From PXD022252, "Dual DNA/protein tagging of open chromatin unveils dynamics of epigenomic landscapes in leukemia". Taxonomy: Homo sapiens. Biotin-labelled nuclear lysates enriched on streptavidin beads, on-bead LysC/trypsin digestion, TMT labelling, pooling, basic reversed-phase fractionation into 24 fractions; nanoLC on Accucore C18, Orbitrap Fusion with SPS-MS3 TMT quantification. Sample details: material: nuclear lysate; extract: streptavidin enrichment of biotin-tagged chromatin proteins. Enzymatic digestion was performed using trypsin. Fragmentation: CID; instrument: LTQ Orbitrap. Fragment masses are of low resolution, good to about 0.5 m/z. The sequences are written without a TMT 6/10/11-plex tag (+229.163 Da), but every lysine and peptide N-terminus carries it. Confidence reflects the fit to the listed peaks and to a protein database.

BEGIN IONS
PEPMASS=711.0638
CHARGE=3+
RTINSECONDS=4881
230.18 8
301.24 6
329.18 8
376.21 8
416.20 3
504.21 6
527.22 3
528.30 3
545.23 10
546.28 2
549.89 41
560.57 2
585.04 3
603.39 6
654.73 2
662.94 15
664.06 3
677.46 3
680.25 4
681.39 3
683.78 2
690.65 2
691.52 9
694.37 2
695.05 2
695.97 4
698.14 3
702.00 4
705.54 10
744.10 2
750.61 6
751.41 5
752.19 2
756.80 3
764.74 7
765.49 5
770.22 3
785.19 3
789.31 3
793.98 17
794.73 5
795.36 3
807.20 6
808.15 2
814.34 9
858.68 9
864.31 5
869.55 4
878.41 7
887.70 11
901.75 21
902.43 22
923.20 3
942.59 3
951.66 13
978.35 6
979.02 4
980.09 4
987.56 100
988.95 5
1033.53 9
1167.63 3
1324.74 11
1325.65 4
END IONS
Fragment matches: none made
Likeliest peptide: no reliable match